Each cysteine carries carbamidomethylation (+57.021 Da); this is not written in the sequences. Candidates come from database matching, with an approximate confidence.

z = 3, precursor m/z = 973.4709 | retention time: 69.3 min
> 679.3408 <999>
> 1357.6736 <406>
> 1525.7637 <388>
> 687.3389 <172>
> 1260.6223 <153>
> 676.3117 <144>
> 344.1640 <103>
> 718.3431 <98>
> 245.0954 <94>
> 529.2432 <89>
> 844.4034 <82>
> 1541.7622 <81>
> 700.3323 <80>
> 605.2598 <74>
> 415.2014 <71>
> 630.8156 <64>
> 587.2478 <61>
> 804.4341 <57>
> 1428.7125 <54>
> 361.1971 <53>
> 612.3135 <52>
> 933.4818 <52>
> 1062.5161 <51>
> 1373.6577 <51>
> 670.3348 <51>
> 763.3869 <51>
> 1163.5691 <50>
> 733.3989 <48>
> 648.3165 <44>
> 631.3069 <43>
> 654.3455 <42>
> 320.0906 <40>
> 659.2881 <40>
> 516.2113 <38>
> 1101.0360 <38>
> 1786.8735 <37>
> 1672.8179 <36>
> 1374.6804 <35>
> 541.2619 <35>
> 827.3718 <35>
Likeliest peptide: GM(ox)DTLALPM(ox)VANFPAPPTEEASTAIWR
ID confidence: near certain
Calculated monoisotopic mass: 2917.3990 Da
Error: -2.8 ppm
Share of listed intensity explained: 85%
Protein: Soluble lytic murein transglycosylase SdpA (sdpA, A0A0H3C7P1)
Residues: 279-305
Species: Caulobacter vibrioides
Order not shown by the fragments: G1-D3, T4-A6, P8-A11, S22-I25, W26-R27
Peak identities: 361.20 -> y2; 733.40 -> y6; 804.43 -> y7; 933.48 -> y8; 1062.52 -> y9; 1163.57 -> y10; 1260.62 -> y11; 630.82 -> y11²⁺; 1357.67 -> y12; 679.34 -> y12²⁺; 1428.71 -> y13; 1525.76 -> y14; 763.39 -> y14²⁺; 1672.82 -> y15; 1786.87 -> y16; 1101.04 -> y20²⁺; 320.09 -> b3; 605.26 -> b6; 718.34 -> b7; 670.33 -> y12-H2O²⁺; 516.21 -> b5-H2O; 541.26 -> b6-CH4SO; 587.25 -> b6-H2O; 654.35 -> b7-CH4SO; 700.33 -> b7-H2O; 245.10 -> PM(ox) internal; 344.16 -> PM(ox)V internal; 415.20 -> PM(ox)VA internal; 529.24 -> PM(ox)VAN internal; 676.31 -> PM(ox)VANF internal

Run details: The sample originates from Caulobacter vibrioides. The sample: strain: NA1000 derivative; material: cells; extract: anti-FLAG co-immunoprecipitation after formaldehyde crosslinking. Enzyme: trypsin. Setup: Q Exactive Plus, HCD.